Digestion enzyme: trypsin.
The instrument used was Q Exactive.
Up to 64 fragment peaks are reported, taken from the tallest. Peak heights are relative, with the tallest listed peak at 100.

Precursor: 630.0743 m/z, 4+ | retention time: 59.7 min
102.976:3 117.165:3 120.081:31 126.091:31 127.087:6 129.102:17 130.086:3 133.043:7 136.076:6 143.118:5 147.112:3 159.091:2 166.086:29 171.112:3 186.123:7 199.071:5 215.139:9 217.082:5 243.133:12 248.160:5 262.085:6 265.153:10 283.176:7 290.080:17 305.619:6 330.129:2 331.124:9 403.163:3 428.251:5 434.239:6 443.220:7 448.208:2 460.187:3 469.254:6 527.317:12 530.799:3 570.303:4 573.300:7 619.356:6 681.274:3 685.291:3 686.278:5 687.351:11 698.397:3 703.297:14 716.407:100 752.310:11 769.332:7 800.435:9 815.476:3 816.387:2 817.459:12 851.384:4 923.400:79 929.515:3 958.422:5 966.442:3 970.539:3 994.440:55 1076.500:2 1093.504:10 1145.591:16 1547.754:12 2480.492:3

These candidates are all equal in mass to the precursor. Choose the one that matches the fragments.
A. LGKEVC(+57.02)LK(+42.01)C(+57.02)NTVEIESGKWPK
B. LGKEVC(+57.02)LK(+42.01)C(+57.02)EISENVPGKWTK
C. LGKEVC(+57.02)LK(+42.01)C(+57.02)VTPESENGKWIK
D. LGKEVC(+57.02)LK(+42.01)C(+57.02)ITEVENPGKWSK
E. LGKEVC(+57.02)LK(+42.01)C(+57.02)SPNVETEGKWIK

B, which is LGKEVC(+57.02)LK(+42.01)C(+57.02)EISENVPGKWTK. The number of matched b and y ions is 9 for A, 16 for B, 9 for C, 9 for D and 10 for E.

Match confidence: confident
Fragment assignments: {"immonium K(ac)-NH3": 126.091, "y1-H2O": 129.102, "y1-NH3": 130.086, "immonium C(cam)": 133.043, "a2": 143.118, "y1": 147.112, "immonium W": 159.091, "b2": 171.112, "y2": 248.160, "int(PGK)": 283.176, "int(SEN)": 331.124, "int(C(+57.02)EI)": 403.163, "b4": 428.251, "y3": 434.239, "int(K(+42.01)C(+57.02)E)": 460.187, "int(PGKW)": 469.254, "b5": 527.317, "int(PGKWT)": 570.303, "y10++": 573.300, "y5": 619.356, "b6": 687.351, "y6-H2O": 698.397, "y6": 716.407, "b7": 800.435, "y7": 815.476, "y8": 929.515, "b8": 970.539, "y10": 1145.591, "y13": 1547.754}